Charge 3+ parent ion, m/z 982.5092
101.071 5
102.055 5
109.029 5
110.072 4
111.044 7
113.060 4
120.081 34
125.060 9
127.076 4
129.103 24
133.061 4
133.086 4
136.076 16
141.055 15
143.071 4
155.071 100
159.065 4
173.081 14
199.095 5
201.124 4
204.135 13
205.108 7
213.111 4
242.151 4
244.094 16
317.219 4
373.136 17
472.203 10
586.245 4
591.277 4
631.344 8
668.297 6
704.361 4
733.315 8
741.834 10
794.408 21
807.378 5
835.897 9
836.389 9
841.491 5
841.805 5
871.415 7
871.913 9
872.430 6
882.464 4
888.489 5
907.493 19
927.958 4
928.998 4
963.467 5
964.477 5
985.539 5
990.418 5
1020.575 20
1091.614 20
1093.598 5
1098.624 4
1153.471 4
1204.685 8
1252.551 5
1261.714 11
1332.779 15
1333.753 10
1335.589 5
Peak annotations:
204.14 → y2
317.22 → y3
631.34 → y6
794.41 → y7
907.49 → y8
1020.58 → y9
1091.61 → y10
1204.69 → y11
244.09 → b2
373.14 → b3
472.20 → b4
586.25 → b5
733.32 → b6
990.42 → b8
1153.47 → b9
1252.55 → b10
1335.59 → b11-H2O
242.15 → internal LGA
101.07 → Q immonium
102.06 → E immonium
120.08 → F immonium
136.08 → Y immonium
Hits:
  DQEVNFQEYVTFLGALALIYNEALKG (prob. 0.99)
Precursor error: +6.8 ppm
Matched intensity: 40%
Cleavages seen: 16 of 25
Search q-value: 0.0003
From protein: Protein S100-A6 (S100A6, P06703)
Position in protein: 65-90
Protein's organism: Homo sapiens
Neutral mass: 2944.506 Da
Residues whose order the peaks leave open: D1-Q2, Q7-E8, T11-A15, N21-A23, K25-G26

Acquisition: Species sampled: Homo sapiens. Sample details: genotype: CPE knockout. The protease here was trypsin. These spectra were measured on Orbitrap Exploris 480.